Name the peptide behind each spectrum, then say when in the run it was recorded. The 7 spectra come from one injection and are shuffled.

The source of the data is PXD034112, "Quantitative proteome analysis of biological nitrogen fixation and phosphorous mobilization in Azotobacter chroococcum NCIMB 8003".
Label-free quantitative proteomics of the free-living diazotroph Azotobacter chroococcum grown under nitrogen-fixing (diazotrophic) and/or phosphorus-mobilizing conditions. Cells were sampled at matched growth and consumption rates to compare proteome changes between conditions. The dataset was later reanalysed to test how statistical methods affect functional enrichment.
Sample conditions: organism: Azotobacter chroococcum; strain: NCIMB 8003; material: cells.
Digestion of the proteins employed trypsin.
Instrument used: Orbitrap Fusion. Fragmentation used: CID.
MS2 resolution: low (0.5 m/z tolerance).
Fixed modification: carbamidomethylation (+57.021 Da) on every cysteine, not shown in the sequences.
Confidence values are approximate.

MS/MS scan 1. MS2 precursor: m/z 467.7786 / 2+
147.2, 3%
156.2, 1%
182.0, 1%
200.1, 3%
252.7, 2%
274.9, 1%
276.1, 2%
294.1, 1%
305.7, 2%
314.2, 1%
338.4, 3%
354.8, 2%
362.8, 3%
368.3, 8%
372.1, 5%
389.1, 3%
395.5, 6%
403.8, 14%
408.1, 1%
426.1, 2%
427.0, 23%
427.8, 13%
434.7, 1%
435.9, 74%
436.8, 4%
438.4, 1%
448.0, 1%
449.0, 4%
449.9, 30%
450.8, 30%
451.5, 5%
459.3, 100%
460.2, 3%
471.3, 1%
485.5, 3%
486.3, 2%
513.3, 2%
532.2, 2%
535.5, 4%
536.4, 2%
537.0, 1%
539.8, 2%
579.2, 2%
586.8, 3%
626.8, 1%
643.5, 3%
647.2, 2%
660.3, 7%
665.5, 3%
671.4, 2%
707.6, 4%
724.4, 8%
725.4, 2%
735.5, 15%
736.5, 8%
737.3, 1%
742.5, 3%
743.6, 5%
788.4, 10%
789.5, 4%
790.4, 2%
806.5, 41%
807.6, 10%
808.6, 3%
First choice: KAAEIM(ox)KK, probable
Assigned peaks:
* 147.2 = y_1
* 200.1 = b_2
* 368.3 = y_6++
* 403.8 = y_7++
* 459.3 = parent-H2O++
* 535.5 = y_4
* 643.5 = b_6-NH3
* 660.3 = b_6
* 735.5 = y_6
* 736.5 = y_6 13C
* 788.4 = b_7
* 806.5 = y_7
* 807.6 = y_7 13C
RT (min): 13.2

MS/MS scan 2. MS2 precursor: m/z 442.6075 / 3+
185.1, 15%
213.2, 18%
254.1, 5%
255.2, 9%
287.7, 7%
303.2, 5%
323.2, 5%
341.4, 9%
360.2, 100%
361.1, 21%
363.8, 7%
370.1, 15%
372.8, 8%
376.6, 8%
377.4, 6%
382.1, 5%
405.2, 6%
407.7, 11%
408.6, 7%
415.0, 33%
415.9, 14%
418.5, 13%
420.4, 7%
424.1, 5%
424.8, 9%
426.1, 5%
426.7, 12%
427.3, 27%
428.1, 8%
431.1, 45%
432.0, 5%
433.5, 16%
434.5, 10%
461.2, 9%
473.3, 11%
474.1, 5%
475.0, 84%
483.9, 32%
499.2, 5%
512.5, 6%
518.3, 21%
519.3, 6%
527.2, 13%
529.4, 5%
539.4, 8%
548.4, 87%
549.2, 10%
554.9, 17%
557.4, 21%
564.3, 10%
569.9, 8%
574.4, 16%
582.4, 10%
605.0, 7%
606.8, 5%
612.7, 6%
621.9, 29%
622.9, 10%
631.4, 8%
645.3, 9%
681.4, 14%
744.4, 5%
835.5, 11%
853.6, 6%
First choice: VLVNGVVATLGQR, confident
Assigned peaks:
* 213.2 = b_2
* 287.7 = y_5++
* 303.2 = y_2
* 323.2 = y_6++
* 341.4 = b_7++
* 360.2 = y_3
* 361.1 = y_3 13C
* 372.8 = y_7++
* 418.5 = b_9-H2O++
* 427.3 = b_9++
* 473.3 = y_4
* 475.0 = b_10-H2O++
* 483.9 = b_10++
* 548.4 = y_11-H2O++
* 557.4 = y_11++ or y_5-NH3
* 564.3 = b_6-H2O
* 574.4 = y_5
* 582.4 = b_6
* 645.3 = y_6
* 681.4 = b_7
* 744.4 = y_7
* 835.5 = b_9-H2O
* 853.6 = b_9
RT (min): 56.3

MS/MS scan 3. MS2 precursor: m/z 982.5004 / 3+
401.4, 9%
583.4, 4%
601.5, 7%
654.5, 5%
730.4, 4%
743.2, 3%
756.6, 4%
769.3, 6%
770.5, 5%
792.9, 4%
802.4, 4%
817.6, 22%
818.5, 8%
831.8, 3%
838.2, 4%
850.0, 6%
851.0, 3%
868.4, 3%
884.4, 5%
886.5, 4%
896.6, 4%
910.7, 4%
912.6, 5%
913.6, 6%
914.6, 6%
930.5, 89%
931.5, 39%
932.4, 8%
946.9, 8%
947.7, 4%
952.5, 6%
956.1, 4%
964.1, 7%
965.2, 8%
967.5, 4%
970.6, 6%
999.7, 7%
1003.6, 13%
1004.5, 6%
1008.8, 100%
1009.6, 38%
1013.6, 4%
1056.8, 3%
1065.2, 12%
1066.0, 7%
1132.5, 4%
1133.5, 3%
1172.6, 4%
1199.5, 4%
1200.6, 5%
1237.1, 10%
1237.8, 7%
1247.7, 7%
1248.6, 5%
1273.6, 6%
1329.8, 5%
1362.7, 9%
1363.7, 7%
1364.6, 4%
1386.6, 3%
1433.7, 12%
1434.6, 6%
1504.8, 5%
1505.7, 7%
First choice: CKSTINLIPGDEIAADDEGESESLLLR, confident
Assigned peaks:
* 401.4 = y_3
* 601.5 = y_5
* 817.6 = y_7
* 818.5 = y_7 13C
* 850.0 = b_16++
* 912.6 = b_8-H2O
* 913.6 = b_8-NH3
* 930.5 = b_8
* 1003.6 = y_9
* 1004.5 = y_9 13C
* 1008.8 = y_19++
* 1065.2 = b_20++ or y_20++
* 1247.7 = y_11
* 1248.6 = y_11 13C
* 1362.7 = y_12
* 1363.7 = y_12 13C
* 1433.7 = y_13
* 1434.6 = y_13 13C
* 1504.8 = y_14
RT (min): 70.6

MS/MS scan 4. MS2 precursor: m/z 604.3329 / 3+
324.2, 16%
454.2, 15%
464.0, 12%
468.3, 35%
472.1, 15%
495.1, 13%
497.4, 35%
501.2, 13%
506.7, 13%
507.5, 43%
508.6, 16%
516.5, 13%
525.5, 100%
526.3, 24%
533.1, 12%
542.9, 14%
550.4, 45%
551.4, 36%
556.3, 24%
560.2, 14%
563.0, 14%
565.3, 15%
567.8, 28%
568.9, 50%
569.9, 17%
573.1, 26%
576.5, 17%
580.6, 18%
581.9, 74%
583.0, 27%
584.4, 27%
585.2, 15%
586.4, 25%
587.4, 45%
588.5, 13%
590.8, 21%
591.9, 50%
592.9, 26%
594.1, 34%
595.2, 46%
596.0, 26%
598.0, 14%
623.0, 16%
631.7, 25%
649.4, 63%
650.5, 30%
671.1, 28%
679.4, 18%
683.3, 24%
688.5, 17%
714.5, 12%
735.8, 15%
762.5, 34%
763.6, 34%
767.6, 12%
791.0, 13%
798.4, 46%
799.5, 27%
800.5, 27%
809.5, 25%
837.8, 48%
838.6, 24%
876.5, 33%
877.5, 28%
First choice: HGFELVDHNLVLYVR, confident
Assigned peaks:
* 324.2 = b_3-H2O
* 468.3 = b_8++
* 507.5 = y_8++
* 525.5 = b_9++
* 550.4 = y_4
* 581.9 = b_10++
* 584.4 = b_5
* 649.4 = y_5
* 650.5 = y_5 13C
* 671.1 = y_11++
* 683.3 = b_6
* 762.5 = y_6
* 798.4 = b_7
* 799.5 = b_7 13C
* 837.8 = y_14++
* 876.5 = y_7
RT (min): 59.7

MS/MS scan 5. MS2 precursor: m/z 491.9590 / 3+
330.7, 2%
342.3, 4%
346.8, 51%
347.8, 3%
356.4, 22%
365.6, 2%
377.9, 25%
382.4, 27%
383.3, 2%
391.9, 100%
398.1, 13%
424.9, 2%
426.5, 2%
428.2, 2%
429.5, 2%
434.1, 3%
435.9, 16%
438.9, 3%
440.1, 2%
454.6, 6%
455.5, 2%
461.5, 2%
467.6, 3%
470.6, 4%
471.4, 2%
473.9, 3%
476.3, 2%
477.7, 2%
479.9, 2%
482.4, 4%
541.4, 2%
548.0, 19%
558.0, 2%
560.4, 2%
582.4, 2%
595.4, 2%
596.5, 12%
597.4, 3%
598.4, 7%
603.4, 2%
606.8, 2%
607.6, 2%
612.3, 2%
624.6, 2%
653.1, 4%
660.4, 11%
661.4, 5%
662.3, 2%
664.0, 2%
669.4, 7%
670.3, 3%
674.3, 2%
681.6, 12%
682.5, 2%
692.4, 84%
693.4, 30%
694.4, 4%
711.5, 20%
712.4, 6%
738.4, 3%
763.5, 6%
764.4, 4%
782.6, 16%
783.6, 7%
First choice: ARAELGLAPSTLFK, confident
Assigned peaks:
* 346.8 = y_6++
* 356.4 = b_7++
* 382.4 = y_7++
* 391.9 = b_8++
* 438.9 = y_8++
* 598.4 = b_6
* 692.4 = y_6
* 693.4 = y_6 13C
* 711.5 = b_7
* 712.4 = b_7 13C
* 763.5 = y_7
* 764.4 = y_7 13C
* 782.6 = b_8
* 783.6 = b_8 13C
RT (min): 55.0

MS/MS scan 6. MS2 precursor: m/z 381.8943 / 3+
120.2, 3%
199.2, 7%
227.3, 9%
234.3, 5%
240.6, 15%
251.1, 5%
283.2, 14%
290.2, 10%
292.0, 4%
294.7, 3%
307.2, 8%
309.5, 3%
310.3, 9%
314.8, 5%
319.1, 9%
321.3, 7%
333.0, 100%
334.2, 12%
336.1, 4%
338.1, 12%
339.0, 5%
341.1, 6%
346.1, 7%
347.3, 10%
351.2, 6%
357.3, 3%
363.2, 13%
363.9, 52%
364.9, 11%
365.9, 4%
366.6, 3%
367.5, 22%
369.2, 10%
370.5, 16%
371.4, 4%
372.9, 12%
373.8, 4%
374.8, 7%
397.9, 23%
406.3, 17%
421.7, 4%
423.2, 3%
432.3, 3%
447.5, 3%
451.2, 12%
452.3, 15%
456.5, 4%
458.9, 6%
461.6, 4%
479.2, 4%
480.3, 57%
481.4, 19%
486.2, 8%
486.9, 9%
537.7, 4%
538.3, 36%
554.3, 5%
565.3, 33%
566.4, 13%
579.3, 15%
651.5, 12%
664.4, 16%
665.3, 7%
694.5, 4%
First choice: HSLLNVFVSK, confident
Assigned peaks:
* 120.2 = immonium F
* 234.3 = y_2
* 240.6 = y_4++
* 283.2 = b_5++
* 290.2 = y_5++
* 333.0 = b_6++
* 338.1 = b_3
* 347.3 = y_6++
* 406.3 = b_7++
* 451.2 = b_4
* 480.3 = y_4
* 481.4 = y_4 13C
* 565.3 = b_5
* 566.4 = b_5 13C
* 579.3 = y_5
* 664.4 = b_6
* 665.3 = b_6 13C
RT (min): 50.6

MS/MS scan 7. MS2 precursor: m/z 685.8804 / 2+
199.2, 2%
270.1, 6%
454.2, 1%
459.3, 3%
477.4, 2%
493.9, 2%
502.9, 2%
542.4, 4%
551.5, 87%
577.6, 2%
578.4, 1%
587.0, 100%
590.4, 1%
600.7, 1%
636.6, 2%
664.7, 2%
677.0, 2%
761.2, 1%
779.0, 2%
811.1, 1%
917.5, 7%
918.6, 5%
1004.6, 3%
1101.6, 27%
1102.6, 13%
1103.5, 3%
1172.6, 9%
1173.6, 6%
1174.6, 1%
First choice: VVAPSPTELAQMK, confident
Assigned peaks:
* 199.2 = b_2
* 270.1 = b_3
* 477.4 = y_4
* 502.9 = y_9++
* 542.4 = y_10-H2O++
* 551.5 = y_10++
* 587.0 = y_11++
* 590.4 = y_5
* 636.6 = y_12++
* 677.0 = parent-H2O++
* 917.5 = y_8
* 918.6 = y_8 13C
* 1004.6 = y_9
* 1101.6 = y_10
* 1102.6 = y_10 13C
* 1172.6 = y_11
* 1173.6 = y_11 13C
RT (min): 52.5